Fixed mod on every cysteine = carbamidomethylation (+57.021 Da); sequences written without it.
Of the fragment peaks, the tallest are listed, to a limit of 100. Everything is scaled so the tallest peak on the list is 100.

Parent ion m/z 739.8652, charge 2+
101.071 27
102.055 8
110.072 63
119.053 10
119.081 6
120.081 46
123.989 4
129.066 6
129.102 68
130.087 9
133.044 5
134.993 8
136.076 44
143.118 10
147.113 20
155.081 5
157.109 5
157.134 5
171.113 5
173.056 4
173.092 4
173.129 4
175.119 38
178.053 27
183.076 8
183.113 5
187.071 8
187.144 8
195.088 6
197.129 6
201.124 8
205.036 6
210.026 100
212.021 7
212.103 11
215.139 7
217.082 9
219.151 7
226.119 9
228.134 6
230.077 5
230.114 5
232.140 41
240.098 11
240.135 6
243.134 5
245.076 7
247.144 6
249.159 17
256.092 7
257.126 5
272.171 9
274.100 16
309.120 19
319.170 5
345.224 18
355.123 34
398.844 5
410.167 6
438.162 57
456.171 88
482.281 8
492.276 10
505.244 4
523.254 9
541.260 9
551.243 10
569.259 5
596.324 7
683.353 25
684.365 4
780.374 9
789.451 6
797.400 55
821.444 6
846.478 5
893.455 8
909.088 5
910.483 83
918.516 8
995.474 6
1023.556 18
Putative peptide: (pyro)-QAGDTILNSNHIGR - fairly high, 90%
Modifications: cyclisation to pyroglutamate on the N-terminus
Formula: C61H99N21O22
Intensity explained: 53%
Source protein: Large ribosomal subunit protein uL2m (MRPL2, Q5T653)
Position in protein: 158-171
Stretches of unproven order: Q1-A2
Matched peaks:
ion	m/z
Imm-Q	101.07
Imm-H	110.07
int(AG)	129.07
int(IG-CO)	143.12
a2	155.08
y1-H2O	157.11
int(IG)	171.11
int(GD)	173.06
y1	175.12
b2	183.08
int(TI-CO)	187.14
int(TI-H2O)	197.13
a3	212.10
int(TI)	215.14
int(DT)	217.08
int(LN)	228.13
y2	232.14
b3	240.10
y3	345.22
b4	355.12
b5-H2O	438.16
b5	456.17
y4	482.28
a6	541.26
b6-H2O	551.24
b6	569.26
y5	596.32
y6	683.35
y7-NH3	780.37
y7	797.40
y8-NH3	893.46
y8	910.48
y9	1023.56

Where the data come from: The origin of the sample is Homo sapiens. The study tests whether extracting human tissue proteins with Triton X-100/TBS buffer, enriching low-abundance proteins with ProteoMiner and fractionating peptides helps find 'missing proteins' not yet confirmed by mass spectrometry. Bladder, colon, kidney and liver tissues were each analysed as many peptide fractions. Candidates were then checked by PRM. For these spectra the fragmentation method was HCD.